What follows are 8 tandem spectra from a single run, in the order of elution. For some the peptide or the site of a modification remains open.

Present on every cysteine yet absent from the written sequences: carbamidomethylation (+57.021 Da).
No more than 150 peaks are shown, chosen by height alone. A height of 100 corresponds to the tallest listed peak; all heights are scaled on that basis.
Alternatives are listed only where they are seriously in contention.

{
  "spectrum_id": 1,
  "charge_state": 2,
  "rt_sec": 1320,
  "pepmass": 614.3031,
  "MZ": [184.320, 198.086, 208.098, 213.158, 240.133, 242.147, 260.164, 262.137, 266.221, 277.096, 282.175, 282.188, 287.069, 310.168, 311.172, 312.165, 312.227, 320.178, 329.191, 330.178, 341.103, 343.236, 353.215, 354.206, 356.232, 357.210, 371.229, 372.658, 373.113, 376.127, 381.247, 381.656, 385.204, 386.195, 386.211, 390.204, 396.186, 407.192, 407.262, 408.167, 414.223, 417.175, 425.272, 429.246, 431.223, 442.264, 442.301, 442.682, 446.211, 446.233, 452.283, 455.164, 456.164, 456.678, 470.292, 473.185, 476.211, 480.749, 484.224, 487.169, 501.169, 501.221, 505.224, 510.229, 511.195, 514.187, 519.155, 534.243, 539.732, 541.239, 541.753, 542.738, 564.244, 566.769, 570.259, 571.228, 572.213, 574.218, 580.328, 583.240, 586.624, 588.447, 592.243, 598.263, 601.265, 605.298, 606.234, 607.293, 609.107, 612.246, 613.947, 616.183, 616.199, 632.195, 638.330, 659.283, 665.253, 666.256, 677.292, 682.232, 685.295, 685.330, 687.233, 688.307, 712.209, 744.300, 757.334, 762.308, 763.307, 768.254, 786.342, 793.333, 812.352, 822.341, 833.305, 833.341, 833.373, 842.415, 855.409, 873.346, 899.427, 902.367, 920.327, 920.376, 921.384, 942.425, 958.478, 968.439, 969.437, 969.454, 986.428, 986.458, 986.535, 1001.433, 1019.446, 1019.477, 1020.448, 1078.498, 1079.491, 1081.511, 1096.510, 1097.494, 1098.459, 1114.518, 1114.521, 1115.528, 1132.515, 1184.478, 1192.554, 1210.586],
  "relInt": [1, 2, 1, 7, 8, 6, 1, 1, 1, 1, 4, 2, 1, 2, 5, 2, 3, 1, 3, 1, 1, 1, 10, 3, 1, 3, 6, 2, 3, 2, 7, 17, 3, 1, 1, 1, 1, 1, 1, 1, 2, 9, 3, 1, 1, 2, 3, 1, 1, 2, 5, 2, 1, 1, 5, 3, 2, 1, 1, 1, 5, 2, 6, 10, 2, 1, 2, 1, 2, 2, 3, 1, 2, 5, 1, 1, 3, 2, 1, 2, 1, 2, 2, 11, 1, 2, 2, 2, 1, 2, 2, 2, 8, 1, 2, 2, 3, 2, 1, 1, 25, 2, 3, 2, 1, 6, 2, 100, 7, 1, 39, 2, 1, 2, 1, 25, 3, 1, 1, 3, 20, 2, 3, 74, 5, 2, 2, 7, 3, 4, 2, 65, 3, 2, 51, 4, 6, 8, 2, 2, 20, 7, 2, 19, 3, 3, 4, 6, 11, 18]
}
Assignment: IQSLTSGCAYK [firm, 99%]
Assignments: 242.147 -> b2 | 311.172 -> b3-H2O | 376.127 -> internal-SGCA | 442.264 -> b4 | 541.239 -> y4 | 598.263 -> y5 | 605.298 -> parent-H2O 2+ | 685.295 -> y6 | 786.342 -> y7 | 899.427 -> y8 | 968.439 -> y9-H2O | 969.437 -> y9-H2O 13C | 986.458 -> y9 | 1096.510 -> y10-H2O | 1097.494 -> y10-NH3 | 1114.521 -> y10 | 1115.528 -> y10 13C

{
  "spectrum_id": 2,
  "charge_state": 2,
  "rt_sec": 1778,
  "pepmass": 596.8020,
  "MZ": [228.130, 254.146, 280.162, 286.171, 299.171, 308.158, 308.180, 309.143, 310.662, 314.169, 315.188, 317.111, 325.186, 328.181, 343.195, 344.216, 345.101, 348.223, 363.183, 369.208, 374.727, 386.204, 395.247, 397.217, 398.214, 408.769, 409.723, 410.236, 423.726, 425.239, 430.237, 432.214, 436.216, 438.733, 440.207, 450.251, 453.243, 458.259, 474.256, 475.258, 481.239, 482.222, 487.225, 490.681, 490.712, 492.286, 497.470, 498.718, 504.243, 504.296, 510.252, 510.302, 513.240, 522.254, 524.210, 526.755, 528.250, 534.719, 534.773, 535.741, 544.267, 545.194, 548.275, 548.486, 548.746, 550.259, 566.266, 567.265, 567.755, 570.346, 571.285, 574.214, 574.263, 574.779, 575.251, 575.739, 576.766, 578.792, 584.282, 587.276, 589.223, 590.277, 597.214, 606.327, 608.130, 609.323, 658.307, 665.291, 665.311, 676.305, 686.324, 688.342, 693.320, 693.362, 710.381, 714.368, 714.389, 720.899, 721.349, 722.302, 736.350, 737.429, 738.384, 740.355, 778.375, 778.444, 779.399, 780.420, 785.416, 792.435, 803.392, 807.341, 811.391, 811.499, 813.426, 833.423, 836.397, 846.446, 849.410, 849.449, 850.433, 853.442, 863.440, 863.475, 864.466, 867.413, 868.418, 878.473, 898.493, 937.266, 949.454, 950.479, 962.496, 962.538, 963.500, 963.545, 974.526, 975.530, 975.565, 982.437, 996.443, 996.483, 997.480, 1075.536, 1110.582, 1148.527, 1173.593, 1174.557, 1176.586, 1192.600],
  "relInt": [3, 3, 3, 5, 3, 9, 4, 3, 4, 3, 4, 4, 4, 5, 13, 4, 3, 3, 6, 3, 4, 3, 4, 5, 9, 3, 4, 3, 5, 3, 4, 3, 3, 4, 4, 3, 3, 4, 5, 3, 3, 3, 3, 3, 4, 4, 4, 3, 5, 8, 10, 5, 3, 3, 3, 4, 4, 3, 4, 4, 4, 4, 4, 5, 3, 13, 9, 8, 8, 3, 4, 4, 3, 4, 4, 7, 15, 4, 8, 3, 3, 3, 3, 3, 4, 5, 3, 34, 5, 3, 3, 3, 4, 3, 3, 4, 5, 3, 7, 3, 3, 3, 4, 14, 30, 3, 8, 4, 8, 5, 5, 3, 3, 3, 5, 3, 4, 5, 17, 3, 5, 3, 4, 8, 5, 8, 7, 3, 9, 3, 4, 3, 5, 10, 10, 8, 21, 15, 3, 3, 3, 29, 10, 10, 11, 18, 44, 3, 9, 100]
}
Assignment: PVGAQMVFSEK [good, 90%]
Assignments: 254.146 -> b3 | 325.186 -> b4 | 363.183 -> y3 | 436.216 -> b5-NH3 | 453.243 -> b5 | 510.252 -> y4 | 548.275 -> y10 2+ | 566.266 -> b6-H2O | 584.282 -> b6 | 609.323 -> y5 | 740.355 -> y6 | 996.483 -> y9 | 997.480 -> y9 13C | 1192.600 -> parent

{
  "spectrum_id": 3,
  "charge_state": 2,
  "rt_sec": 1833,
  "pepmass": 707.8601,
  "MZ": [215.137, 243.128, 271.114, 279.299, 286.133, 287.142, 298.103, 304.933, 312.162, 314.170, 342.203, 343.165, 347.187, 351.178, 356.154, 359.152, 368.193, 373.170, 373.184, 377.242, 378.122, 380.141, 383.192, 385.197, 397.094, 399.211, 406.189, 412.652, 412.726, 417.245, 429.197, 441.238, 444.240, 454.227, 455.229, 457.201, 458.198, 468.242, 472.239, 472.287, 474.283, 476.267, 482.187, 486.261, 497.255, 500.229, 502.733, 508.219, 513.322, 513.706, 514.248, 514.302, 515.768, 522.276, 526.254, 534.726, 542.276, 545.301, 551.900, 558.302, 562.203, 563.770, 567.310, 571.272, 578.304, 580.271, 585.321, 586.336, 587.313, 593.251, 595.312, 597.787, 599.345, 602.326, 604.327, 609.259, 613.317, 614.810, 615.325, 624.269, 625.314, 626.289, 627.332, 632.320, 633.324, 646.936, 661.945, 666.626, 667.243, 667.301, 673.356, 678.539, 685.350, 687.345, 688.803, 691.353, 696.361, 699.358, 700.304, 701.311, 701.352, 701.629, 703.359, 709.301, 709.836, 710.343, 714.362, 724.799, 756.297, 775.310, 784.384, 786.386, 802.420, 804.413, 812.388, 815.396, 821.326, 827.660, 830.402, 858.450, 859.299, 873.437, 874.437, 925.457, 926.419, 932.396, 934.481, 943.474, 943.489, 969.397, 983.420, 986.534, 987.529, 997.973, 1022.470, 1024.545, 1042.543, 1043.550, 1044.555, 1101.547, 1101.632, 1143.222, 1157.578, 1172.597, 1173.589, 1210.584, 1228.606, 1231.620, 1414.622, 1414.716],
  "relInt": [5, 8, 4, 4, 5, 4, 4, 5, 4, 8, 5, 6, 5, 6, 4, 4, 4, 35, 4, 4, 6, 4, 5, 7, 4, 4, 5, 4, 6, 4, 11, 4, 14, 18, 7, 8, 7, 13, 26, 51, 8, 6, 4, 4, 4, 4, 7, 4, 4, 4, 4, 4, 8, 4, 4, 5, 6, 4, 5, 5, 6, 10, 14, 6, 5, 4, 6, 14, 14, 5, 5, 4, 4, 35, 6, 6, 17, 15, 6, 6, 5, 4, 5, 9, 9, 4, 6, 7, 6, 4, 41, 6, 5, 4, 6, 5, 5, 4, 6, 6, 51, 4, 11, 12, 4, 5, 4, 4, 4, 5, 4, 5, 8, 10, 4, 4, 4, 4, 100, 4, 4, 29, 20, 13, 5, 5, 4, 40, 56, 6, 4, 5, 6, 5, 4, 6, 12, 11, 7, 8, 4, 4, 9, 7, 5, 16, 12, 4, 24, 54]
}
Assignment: SVADVLQ[+0.9840]NDPTVR [firm, 99%]
Assignments: 342.203 -> internal-VLQ[+0.9840] | 351.178 -> y6 2+ | 373.170 -> b4 | 444.240 -> a5 | 454.227 -> b5-H2O | 455.229 -> b5-H2O 13C | 472.239 -> b5 | 472.287 -> y4 | 567.310 -> b6-H2O | 585.321 -> b6 | 587.313 -> y5 | 614.810 -> y11 2+ | 696.361 -> b7-H2O | 701.352 -> y6 | 714.362 -> b7 | 812.388 -> y7-H2O | 830.402 -> y7 | 943.489 -> y8 | 1022.470 -> b10-H2O | 1024.545 -> y9-H2O | 1042.543 -> y9 | 1043.550 -> y9 13C | 1044.555 -> y9 13C2 | 1157.578 -> y10 | 1228.606 -> y11 | 1414.716 -> parent

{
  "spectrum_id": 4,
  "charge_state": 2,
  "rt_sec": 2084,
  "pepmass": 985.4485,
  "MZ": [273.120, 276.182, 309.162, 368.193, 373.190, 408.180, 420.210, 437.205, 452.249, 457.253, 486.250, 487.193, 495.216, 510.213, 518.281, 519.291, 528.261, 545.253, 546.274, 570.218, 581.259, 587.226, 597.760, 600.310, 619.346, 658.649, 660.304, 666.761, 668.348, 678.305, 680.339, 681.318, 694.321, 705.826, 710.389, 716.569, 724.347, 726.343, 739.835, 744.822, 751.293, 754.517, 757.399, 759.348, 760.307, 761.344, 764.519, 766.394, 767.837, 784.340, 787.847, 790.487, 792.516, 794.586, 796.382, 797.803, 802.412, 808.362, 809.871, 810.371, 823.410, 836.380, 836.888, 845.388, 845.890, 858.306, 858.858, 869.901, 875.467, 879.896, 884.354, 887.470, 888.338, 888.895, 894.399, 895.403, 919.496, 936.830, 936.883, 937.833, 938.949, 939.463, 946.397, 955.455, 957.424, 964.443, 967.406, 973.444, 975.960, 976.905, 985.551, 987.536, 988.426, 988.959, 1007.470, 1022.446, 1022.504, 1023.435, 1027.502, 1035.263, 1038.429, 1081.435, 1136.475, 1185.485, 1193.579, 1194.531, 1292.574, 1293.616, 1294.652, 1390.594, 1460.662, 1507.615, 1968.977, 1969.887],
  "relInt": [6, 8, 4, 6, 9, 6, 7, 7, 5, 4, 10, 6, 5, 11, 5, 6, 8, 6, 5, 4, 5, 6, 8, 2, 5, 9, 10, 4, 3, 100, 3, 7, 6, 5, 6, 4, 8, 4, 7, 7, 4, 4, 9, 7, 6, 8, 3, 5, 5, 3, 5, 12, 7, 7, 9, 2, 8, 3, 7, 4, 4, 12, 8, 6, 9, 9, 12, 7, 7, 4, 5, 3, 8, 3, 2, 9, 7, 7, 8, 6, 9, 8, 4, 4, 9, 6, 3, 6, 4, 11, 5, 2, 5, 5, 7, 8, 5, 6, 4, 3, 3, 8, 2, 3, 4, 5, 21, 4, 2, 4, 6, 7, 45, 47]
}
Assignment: LAYHCDYVGGGVPAGTAFD [good, 85%]
Assignments: 510.213 -> y5 | 581.259 -> y6 | 660.304 -> y7-H2O | 678.305 -> y7 | 759.348 -> b15 2+ | 760.307 -> b6 | 809.871 -> b16 2+ | 810.371 -> b16 2+ 13C | 836.380 -> b17-H2O 2+ | 836.888 -> b17-H2O 2+ 13C | 845.388 -> b17 2+ | 845.890 -> b17 2+ 13C | 1022.446 -> b8 | 1136.475 -> b10 | 1292.574 -> b12 | 1460.662 -> b14 | 1969.887 -> parent

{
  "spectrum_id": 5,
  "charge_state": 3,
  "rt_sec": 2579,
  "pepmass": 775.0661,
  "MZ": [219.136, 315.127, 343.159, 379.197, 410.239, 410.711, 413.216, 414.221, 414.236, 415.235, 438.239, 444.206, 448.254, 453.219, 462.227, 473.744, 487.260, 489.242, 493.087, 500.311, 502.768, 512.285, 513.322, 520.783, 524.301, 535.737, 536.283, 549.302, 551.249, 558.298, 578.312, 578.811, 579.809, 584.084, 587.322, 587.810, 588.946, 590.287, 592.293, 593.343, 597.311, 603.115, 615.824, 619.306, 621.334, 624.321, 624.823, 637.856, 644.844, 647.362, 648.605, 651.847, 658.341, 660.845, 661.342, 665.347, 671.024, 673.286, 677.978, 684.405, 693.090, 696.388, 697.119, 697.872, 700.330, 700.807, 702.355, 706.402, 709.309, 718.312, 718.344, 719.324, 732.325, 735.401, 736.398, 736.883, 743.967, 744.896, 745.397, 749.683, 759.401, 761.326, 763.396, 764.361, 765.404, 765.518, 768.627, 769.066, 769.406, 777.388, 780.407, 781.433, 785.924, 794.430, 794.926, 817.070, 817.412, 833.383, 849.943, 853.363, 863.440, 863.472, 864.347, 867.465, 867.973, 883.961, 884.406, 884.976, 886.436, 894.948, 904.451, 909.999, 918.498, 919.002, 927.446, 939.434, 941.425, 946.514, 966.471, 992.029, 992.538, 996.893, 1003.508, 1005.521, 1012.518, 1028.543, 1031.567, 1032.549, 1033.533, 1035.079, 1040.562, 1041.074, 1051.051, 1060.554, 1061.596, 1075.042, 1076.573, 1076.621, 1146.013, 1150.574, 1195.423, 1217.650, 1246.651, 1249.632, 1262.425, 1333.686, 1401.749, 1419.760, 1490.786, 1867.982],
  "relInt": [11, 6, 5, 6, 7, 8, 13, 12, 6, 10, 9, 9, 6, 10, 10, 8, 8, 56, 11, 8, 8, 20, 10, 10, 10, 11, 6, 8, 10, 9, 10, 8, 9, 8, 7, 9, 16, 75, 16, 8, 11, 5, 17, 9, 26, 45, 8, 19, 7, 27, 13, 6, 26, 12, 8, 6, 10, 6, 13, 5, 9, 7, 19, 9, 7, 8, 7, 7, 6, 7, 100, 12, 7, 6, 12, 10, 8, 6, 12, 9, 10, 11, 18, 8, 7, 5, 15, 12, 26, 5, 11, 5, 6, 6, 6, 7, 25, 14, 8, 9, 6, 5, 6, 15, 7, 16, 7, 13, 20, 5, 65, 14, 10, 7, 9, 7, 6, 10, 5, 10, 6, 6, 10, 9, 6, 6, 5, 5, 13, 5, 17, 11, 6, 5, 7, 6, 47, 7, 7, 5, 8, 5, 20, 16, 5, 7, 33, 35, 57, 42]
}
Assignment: Q[+0.9840]NVITAHPTIPFVSVQTGEQR [good, 85%]; or QN[+0.9840]VITAHPTIPFVSVQTGEQR [speculative, 15%]
Too few site-determining ions to place the modification firmly.
Assignments (first sequence): 315.127 -> internal-GEQ | 343.159 -> b3 | 414.236 -> internal-VSVQ | 438.239 -> b4-H2O | 444.206 -> y8-NH3 2+ | 473.744 -> b9-NH3 2+ | 489.242 -> y4 | 578.312 -> b11-H2O 2+ | 578.811 -> b11-H2O 2+ 13C | 587.322 -> b11 2+ | 590.287 -> y5 | 624.321 -> y11 2+ | 624.823 -> y11 2+ 13C | 651.847 -> b12-H2O 2+ | 660.845 -> b12 2+ | 661.342 -> b12 2+ 13C | 700.330 -> y6-H2O | 718.344 -> y6 | 744.896 -> b14-H2O 2+ | 745.397 -> b14-NH3 2+ | 769.066 -> parent-H2O 3+ | 769.406 -> parent-NH3 3+ | 794.430 -> b15-H2O 2+ | 794.926 -> b15-H2O 2+ 13C | 817.412 -> y7 | 867.465 -> b16 2+ | 867.973 -> b16 2+ 13C | 883.961 -> y16 2+ | 886.436 -> y8-H2O | 904.451 -> y8 | 946.514 -> b18 2+ | 1003.508 -> y9 | 1031.567 -> y19-H2O 2+ | 1040.562 -> y19 2+ | 1075.042 -> b20 2+ | 1076.573 -> b10 | 1150.574 -> y10 | 1401.749 -> b13-H2O | 1419.760 -> b13 | 1867.982 -> y17

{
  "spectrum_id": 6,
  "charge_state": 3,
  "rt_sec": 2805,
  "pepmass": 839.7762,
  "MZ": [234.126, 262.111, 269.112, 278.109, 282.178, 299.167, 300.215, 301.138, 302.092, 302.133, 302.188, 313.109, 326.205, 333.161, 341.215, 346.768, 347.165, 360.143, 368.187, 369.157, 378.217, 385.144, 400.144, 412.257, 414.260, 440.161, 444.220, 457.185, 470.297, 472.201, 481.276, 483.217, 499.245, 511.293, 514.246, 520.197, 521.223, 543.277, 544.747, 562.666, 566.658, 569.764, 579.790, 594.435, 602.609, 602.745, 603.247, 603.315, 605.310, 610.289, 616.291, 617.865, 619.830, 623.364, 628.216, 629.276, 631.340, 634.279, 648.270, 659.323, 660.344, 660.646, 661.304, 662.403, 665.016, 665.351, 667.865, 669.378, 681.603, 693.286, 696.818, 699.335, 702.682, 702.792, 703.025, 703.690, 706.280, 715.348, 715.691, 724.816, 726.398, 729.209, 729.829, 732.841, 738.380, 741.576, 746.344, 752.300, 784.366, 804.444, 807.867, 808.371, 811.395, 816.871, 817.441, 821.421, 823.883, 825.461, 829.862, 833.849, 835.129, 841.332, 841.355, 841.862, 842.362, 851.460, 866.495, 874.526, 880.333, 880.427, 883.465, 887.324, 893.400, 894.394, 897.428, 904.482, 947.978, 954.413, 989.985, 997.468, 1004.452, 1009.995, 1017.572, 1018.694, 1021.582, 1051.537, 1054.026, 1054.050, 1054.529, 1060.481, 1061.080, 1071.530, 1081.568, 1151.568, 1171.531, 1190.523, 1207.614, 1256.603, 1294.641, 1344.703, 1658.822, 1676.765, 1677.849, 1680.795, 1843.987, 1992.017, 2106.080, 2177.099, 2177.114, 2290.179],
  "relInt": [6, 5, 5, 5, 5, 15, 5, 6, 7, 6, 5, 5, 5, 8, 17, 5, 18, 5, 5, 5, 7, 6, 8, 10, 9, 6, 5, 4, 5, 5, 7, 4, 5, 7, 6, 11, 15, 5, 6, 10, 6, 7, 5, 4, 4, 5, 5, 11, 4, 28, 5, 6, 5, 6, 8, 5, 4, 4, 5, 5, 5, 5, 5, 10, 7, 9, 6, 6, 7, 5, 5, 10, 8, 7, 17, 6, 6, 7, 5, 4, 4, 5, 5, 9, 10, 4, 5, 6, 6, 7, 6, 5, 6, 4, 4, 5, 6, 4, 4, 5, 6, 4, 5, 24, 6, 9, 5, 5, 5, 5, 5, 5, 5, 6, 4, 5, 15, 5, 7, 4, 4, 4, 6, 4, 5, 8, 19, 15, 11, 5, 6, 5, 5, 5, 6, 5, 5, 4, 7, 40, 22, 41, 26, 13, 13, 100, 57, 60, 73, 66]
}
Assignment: NIIANPNCSTAQLVVALKPLHDE [good, 90%]
Assignments: 341.215 -> b3 | 400.144 -> y3 | 412.257 -> b4 | 511.293 -> y9 2+ | 610.289 -> y5 | 738.380 -> y6 | 851.460 -> y7 | 897.428 -> b8 | 904.482 -> y8-H2O | 947.978 -> y17 2+ | 1021.582 -> y9 | 1992.017 -> y18 | 2106.080 -> y19 | 2177.099 -> y20 | 2290.179 -> y21

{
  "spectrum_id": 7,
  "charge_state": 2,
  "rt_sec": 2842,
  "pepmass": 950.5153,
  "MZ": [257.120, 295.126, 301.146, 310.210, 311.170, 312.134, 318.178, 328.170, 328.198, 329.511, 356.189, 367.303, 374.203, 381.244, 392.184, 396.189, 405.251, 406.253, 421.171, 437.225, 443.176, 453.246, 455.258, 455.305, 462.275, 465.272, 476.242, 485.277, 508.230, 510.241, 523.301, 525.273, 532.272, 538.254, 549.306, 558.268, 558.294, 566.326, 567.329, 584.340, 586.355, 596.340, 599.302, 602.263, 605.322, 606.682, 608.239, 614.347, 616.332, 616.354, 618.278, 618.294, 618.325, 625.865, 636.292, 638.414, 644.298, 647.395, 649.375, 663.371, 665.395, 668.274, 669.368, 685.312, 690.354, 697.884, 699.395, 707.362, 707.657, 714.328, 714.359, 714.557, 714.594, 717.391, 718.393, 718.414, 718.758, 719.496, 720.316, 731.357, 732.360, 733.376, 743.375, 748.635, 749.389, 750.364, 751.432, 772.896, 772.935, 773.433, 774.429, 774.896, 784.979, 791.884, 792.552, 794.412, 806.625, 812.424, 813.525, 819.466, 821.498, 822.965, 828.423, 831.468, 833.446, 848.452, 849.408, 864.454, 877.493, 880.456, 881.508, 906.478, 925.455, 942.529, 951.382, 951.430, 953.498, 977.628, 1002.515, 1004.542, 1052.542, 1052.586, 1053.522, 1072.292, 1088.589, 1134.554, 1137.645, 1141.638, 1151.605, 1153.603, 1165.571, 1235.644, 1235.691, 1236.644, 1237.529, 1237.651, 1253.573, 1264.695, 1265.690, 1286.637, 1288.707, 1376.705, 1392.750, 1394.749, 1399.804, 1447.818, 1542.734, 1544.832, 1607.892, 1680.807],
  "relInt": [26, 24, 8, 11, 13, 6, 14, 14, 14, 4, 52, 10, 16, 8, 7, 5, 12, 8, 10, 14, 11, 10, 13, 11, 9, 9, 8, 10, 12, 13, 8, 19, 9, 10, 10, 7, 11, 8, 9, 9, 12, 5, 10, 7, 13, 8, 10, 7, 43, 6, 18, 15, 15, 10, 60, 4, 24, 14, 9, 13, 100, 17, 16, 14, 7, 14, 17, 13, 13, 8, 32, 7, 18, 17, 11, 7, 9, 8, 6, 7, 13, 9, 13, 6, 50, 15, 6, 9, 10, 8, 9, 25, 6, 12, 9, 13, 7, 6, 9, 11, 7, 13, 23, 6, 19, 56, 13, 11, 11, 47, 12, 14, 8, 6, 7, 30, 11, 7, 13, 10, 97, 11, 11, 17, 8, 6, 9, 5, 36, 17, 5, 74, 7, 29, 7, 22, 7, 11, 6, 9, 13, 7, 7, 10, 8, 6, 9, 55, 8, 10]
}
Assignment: AANVPLVPGRPPPPELFE [fair, 70%]
Assignments: 257.120 -> b3 | 295.126 -> y2 | 310.210 -> internal-VPL | 311.170 -> internal-NVP | 328.198 -> a4 | 356.189 -> b4 | 453.246 -> b5 | 532.272 -> y9-H2O 2+ | 549.306 -> b6-NH3 | 566.326 -> b6 | 618.325 -> y11 2+ | 647.395 -> b7-H2O | 665.395 -> b7 | 731.357 -> y6 | 772.935 -> y14 2+ | 773.433 -> y14 2+ 13C | 819.466 -> b9 | 828.423 -> y7 | 906.478 -> y17-NH3 2+ | 925.455 -> y8 | 1235.644 -> y11 | 1236.644 -> y11 13C | 1237.651 -> y11 13C2 | 1544.832 -> y14

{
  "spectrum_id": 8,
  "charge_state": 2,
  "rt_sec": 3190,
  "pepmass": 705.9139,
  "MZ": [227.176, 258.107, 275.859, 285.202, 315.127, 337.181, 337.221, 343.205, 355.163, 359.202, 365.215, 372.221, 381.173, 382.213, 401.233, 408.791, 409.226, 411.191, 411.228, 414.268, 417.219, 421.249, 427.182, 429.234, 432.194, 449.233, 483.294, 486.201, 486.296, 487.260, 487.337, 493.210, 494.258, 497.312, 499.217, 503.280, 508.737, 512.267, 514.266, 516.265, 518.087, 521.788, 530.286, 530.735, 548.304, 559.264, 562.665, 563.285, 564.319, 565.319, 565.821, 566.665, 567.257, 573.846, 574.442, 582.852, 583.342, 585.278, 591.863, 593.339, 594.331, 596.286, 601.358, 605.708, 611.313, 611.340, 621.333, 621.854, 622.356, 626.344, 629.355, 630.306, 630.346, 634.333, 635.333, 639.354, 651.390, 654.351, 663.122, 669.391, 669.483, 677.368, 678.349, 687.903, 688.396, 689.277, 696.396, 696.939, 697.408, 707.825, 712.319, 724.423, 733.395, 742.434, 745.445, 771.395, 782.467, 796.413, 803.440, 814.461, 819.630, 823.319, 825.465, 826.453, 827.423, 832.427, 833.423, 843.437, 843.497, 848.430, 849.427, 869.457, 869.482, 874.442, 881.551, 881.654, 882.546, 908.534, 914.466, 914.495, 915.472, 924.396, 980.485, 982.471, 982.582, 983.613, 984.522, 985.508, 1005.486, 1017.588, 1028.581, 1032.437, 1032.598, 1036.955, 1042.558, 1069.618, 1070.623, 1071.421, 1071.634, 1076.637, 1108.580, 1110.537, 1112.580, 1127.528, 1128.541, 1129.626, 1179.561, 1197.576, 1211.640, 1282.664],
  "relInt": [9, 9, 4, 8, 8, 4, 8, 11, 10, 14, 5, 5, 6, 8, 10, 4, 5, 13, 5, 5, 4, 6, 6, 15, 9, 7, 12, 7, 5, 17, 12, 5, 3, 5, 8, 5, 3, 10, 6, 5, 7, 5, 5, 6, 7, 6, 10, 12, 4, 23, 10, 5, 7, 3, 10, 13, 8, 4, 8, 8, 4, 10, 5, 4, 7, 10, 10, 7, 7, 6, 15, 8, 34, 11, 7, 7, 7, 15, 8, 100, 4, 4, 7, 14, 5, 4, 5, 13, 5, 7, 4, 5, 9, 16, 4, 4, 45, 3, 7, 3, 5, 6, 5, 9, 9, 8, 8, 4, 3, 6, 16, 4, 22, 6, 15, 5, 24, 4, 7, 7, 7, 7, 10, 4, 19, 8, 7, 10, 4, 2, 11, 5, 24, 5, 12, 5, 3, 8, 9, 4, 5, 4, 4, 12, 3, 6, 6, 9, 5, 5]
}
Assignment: LDLSTVLPSLAGPK [firm, 99%]
Assignments: 372.221 -> y4 | 411.228 -> b4-H2O | 429.234 -> b4 | 483.294 -> y10-NH3 2+ | 512.267 -> b5-H2O | 530.286 -> b5 | 582.852 -> y12-H2O 2+ | 583.342 -> y12-NH3 2+ | 591.863 -> y12 2+ | 601.358 -> a6 | 611.340 -> b6-H2O | 629.355 -> b6 | 651.390 -> y7-H2O | 669.391 -> y7 | 697.408 -> parent-NH3 2+ | 724.423 -> b7-H2O | 742.434 -> b7 | 782.467 -> y8 | 881.551 -> y9 | 982.582 -> y10 | 1069.618 -> y11 | 1070.623 -> y11 13C

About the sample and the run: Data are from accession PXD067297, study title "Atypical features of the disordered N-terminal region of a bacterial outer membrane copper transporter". Sampled organism(s): Caulobacter vibrioides NA1000. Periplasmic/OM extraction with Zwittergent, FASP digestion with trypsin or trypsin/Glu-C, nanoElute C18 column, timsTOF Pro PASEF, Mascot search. Sample conditions: strain: NA1000; medium: PYE. The enzyme used for digestion was trypsin. Measurements were performed with timsTOF Pro as the instrument.